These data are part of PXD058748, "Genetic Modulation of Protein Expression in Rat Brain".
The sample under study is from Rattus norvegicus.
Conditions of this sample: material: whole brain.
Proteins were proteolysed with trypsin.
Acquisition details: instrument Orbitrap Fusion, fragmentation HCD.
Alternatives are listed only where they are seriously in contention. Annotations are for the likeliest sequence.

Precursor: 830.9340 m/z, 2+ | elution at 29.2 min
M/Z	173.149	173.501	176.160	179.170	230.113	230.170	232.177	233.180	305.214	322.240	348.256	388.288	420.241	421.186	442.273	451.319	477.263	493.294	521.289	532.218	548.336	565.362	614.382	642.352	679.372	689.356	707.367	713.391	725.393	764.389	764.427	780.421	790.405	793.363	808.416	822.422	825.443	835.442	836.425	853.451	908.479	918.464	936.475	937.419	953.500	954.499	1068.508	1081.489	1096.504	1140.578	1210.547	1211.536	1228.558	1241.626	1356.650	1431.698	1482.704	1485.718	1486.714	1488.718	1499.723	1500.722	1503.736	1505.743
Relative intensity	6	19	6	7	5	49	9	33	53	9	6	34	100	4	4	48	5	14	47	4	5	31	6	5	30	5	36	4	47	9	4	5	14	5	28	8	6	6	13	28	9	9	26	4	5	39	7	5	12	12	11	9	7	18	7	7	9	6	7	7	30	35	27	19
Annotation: 451.319 y1 +K(tmtpro), 565.362 y2 +N, 725.393 y3 +C(cam), 853.451 y4 +Q, 954.499 y5 +T, 1140.578 y6 +W, 1241.626 y7 +T, 420.241 b1 +(tmtpro)-D, 521.289 b2 +T, 707.367 b3 +W, 808.416 b4 +T, 936.475 b5 +Q, 1096.504 b6 +C(cam), 1210.547 b7 +N, 548.336 y2-NH3, 835.442 y4-H2O, 836.425 y4-NH3, 689.356 b3-H2O, 790.405 b4-H2O, 918.464 b5-H2O, 493.294 a2, 679.372 a3, 780.421 a4, 908.479 a5, 1068.508 a6, 822.422 prec-NH3++, 230.113 internal TQ, 305.214 cleaved tag
Interpretation: (tmtpro)-DTWTQC(cam)NK(tmtpro) (99%)
Molecular formula: C59[13C]14H115N15[15N]4O22S | Precursor mass error: -0.1 ppm | Bonds covered: 7 of 7 | Neutral mass: 1659.853 Da | Residues the ladder does not order: none